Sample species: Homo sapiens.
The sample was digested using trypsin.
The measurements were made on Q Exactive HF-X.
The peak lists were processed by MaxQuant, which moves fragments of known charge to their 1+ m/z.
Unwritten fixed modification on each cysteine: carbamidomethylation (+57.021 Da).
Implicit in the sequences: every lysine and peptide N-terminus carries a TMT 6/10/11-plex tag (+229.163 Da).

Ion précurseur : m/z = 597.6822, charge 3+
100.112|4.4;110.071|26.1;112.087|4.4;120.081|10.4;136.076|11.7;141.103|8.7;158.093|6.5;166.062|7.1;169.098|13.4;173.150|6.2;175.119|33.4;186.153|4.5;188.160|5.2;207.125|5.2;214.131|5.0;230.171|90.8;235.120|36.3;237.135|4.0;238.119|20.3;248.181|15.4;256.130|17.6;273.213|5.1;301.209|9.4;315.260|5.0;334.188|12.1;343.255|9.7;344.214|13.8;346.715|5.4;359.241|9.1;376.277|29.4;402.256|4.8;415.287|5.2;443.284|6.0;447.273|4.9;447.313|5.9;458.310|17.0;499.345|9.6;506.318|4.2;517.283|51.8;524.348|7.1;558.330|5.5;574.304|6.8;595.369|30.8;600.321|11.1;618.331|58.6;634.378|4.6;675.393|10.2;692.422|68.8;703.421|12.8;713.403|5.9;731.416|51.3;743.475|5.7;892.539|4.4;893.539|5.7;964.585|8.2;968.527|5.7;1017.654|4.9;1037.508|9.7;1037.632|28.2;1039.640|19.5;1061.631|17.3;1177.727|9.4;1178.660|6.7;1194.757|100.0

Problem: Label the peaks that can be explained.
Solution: 175.12 y1, 359.24 y3, 458.31 y4, 595.37 y5, 692.42 y6, 346.72 y6^2, 892.54 y8, 301.21 b1, 402.26 b2, 517.28 b3, 618.33 b4, 731.42 b5, 158.09 y1-17, 675.39 y6-17, 600.32 b4-18, 713.40 b5-18, 968.53 b8-18, 1178.66 b10-18, 273.21 a1, 703.42 a5, 141.10 internal-PA-28, 169.10 internal-PA, 207.13 internal-PH-28, 235.12 internal-PH, 237.14 internal-HV, 238.12 internal-PAS-18, 256.13 internal-PAS, 334.19 internal-PHV, 447.27 internal-IPHV, 110.07 imm(H), 112.09 imm(R-17), 230.17 intact tag

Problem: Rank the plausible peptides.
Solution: ATDTLPASIPHVIAR
Assignment confidence: very high

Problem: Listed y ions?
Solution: y1, y3, y4, y5, y6 and y8.